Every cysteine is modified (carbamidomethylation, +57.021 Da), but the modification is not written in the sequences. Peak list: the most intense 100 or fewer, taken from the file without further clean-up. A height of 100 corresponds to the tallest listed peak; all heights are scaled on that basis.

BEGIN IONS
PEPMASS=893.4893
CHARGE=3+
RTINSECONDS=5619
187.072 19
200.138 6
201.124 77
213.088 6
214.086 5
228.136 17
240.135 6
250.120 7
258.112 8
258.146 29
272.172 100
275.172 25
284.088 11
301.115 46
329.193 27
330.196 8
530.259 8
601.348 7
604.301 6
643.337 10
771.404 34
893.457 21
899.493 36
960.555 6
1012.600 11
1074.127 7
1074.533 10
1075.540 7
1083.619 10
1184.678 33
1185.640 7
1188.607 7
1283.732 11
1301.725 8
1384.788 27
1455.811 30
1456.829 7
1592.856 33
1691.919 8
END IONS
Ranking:
- SLGSSNTINIVHATVTALKQLEEPR (99%)
Mods: none
Calculated monoisotopic mass: 2677.4399 Da
Error: +2.3 ppm
Explained intensity: 66%
Backbone bonds with an ion: 15 of 24
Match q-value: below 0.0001
From protein: Small ribosomal subunit protein uS5 (rpsE, A0A4Y4B1K9)
Neutral mass: 2677.446 Da
Stretches of unproven order: S1-L2, S4-I10, P24-R25
Peak assignments: {"272.172": "y2", "530.259": "y4", "643.337": "y5", "771.404": "y6", "899.493": "y7", "1012.600": "y8", "1083.619": "y9", "1184.678": "y10", "1283.732": "y11", "1384.788": "y12", "1455.811": "y13", "1592.856": "y14", "1691.919": "y15", "201.124": "b2", "258.146": "b3", "240.135": "b3-H2O", "200.138": "IN-CO internal", "228.136": "IN internal"}

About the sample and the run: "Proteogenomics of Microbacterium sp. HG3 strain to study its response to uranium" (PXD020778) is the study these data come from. The biological material was derived from Microbacterium sp. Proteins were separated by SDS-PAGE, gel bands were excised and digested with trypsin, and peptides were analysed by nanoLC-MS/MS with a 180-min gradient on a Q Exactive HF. Recorded for this sample: strain: HG3. Enzyme: trypsin. These spectra were measured on Q Exactive HF.